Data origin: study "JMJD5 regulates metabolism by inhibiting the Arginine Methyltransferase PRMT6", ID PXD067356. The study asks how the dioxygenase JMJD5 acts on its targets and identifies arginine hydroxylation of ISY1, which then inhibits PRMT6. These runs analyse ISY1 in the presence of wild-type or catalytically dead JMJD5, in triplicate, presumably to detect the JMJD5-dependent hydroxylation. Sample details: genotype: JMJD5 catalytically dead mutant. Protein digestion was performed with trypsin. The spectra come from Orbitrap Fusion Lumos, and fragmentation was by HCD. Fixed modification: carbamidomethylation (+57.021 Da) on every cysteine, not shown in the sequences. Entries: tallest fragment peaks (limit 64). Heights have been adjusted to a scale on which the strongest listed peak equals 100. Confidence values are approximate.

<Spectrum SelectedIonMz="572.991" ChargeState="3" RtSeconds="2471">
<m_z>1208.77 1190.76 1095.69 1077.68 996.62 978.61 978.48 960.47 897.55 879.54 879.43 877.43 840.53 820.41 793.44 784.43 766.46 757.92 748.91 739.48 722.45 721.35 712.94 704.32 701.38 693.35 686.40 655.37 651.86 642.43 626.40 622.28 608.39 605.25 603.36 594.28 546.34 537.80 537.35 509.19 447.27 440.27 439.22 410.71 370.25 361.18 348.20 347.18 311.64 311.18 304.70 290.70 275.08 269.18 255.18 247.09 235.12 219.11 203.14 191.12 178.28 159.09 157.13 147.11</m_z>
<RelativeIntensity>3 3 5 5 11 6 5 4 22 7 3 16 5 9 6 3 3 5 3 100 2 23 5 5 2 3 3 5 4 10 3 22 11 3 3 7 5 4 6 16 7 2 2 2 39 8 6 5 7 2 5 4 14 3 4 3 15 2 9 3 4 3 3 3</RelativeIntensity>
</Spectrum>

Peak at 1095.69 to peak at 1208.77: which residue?
With a residue mass of 113.08, leucine or isoleucine (L/I) matches the gap of 113.08.

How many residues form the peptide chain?
The peptide is 16 residues long.

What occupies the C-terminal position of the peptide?
L/I (leucine or isoleucine).

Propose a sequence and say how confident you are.
NCPHIVVGTPGRILAL 99%

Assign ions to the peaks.
y7 739.48
y7++ 370.25
b6 721.35
y9 897.55
b5 622.28
b4 509.19
b8 877.43
int PH 235.12
b2 275.08
int PGRILA 608.39
y10 996.62
y6 642.43
b7 820.41
y2 203.14
b6++ 361.18
a5 594.28
y9-H2O 879.54
b5++ 311.64
int PHIV 447.27
b15++ 793.44
int PHI 348.20
y10-H2O 978.61
int PGRIL 537.35
int PHIVV 546.34
b9 978.48
y11-H2O 1077.68
y8 840.53
y11 1095.69
b6-NH3 704.32
b14++ 757.92
y14-H2O++ 712.94
b9-H2O 960.47
a2 247.09
b5-NH3 605.25
int PHIVVG 603.36
b15-H2O++ 784.43
y12 1208.77
b14-H2O++ 748.91
a6 693.35
y12-H2O 1190.76
b13++ 701.38
y7-NH3 722.45
y9-H2O++ 440.27
b7++ 410.71
int PGR 311.18
b8++ 439.22

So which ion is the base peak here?
You are looking at y7 at m/z 739.48, which corresponds to the last 7 residues (PGRILAL), charge 1+.

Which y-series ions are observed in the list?
y2, y6, y7, y8, y9, y10, y11 and y12.

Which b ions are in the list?
b2, b4, b5, b6, b7, b8, b9, b13, b14 and b15.

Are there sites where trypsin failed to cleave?
1: after R12.